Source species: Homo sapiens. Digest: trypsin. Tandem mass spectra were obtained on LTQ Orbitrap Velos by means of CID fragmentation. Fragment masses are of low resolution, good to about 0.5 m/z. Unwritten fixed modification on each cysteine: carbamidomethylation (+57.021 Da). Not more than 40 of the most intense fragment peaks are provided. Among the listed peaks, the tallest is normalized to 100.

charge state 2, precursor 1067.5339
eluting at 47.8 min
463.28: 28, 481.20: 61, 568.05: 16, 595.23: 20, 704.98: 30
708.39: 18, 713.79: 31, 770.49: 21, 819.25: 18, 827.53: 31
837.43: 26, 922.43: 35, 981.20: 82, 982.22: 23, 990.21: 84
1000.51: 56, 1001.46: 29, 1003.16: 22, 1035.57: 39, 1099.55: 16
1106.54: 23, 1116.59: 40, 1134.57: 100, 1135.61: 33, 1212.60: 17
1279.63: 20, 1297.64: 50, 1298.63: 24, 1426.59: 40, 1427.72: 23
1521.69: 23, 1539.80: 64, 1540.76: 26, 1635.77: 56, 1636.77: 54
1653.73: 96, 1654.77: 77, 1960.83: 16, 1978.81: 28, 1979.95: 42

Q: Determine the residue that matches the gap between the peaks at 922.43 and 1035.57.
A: Between the peaks lies a gap of 113.14, matching leucine or isoleucine (L/I), for which the residue mass is 113.08.

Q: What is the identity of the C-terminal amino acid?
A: Residue: histidine (H).

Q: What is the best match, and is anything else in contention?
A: EGAIHREELVYELNPLDH (confidence 0.99)

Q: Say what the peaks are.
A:
mz,ion
463.28,y4-H2O
481.20,y4
568.05,b10++
595.23,y5
704.98,b12-H2O++
708.39,y6
713.79,b12++
770.49,b13++
827.53,b14++
837.43,y7
922.43,b8
990.21,b17++
1000.51,y8
1001.46,y8 isotope
1003.16,y17++
1035.57,b9
1099.55,y9
1106.54,a10
1116.59,b10-H2O
1134.57,b10
1135.61,b10 isotope
1212.60,y10
1279.63,b11-H2O
1297.64,b11
1298.63,b11 isotope
1426.59,b12
1427.72,b12 isotope
1521.69,b13-H2O
1539.80,b13
1540.76,b13 isotope
1635.77,b14-H2O
1636.77,b14-H2O isotope
1653.73,b14
1654.77,b14 isotope
1960.83,b17-H2O

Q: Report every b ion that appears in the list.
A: b8, b9, b10, b11, b12, b13, b14 and b17.

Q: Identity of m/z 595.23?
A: At m/z 595.23 the ion is y5, which denotes the last 5 residues (NPLDH), charge 1+.

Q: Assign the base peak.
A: The ion b10 gives the peak at m/z 1134.57; it corresponds to the first 10 residues (EGAIHREELV), charge 1+.